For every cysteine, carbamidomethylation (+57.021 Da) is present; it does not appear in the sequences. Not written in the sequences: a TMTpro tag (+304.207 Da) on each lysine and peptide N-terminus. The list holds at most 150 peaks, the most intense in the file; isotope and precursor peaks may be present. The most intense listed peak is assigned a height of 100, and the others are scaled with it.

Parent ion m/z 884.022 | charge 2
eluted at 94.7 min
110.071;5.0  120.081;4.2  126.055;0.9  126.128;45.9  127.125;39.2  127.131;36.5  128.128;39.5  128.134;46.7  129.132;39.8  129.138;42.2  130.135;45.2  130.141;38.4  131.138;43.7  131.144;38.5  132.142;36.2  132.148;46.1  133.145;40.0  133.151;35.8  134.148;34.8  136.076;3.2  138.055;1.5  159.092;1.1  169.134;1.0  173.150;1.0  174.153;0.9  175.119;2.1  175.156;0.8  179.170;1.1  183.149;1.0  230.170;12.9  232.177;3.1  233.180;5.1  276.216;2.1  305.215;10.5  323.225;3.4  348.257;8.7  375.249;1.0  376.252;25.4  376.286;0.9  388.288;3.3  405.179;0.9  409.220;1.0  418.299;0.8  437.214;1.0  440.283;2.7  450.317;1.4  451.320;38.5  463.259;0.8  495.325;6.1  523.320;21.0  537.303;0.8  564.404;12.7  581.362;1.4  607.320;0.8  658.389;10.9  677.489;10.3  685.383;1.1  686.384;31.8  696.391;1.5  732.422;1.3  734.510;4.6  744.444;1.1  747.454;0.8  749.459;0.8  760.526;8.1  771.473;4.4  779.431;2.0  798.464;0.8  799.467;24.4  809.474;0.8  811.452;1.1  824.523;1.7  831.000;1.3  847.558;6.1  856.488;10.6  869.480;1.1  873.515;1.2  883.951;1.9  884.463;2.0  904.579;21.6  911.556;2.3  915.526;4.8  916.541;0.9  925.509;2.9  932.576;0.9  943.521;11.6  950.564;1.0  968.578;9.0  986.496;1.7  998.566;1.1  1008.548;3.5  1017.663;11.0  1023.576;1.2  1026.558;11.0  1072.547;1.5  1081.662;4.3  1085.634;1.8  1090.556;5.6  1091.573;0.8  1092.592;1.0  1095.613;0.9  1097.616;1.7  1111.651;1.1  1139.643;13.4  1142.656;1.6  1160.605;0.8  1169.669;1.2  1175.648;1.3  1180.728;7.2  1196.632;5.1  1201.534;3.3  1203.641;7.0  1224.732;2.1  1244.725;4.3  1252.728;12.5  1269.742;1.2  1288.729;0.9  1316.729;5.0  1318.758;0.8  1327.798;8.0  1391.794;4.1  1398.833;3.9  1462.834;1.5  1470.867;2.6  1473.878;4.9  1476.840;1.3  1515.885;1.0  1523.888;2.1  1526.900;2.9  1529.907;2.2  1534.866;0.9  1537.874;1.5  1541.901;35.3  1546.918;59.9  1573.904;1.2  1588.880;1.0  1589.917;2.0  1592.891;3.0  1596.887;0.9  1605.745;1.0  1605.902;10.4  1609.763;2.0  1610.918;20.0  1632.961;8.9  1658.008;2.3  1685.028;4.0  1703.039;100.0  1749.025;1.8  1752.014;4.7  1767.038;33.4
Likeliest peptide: AFYLGSM[Oxidation]LIK
Probability: 99%
Modified residues: oxidation on M7
Monoisotopic mass: 1766.0298 Da
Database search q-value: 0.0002
Precursor neutral mass: 1766.029 Da
Residues the ladder does not order: none
Interpreted peaks:
120.081: imm. F
126.128: reporter
127.125: reporter
127.131: reporter
128.128: reporter
128.134: reporter
129.132: reporter
129.138: reporter
130.135: reporter
130.141: reporter
131.138: reporter
131.144: reporter
132.142: reporter
132.148: reporter
133.145: reporter
133.151: reporter
134.148: reporter
136.076: imm. Y
305.215: whole tag
348.257: a1
376.252: b1
405.179: internal LGSM[Oxidation]
451.320: y1
495.325: a2
523.320: b2
564.404: y2
658.389: a3
677.489: y3
686.384: b3
760.526: y4-CH4SO
771.473: a4
799.467: b4
824.523: y4
847.558: y5-CH4SO
856.488: b5
904.579: y6-CH4SO
911.556: y5
915.526: a6
925.509: b6-H2O
943.521: b6
950.564: y6-H2O
968.578: y6
1017.663: y7-CH4SO
1026.558: b7-CH4SO
1072.547: b7-H2O
1081.662: y7
1090.556: b7
1139.643: b8-CH4SO
1175.648: a8
1180.728: y8-CH4SO
1203.641: b8
1244.725: y8
1252.728: b9-CH4SO
1288.729: a9
1316.729: b9
1327.798: y9-CH4SO
1391.794: y9
1767.038: precursor

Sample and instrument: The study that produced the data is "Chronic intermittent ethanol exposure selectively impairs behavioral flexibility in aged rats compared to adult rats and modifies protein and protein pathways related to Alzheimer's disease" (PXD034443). Sample source (organism): Rattus norvegicus. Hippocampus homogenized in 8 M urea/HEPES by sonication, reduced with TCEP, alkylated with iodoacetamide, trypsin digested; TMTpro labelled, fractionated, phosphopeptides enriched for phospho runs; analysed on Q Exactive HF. Sample details: material: hippocampus; time: young adult (8 weeks old at start); tmt mix: ethanol gavage and water gavage rats; fraction: 5. The proteins underwent trypsin digestion. Source instrument: Q Exactive HF.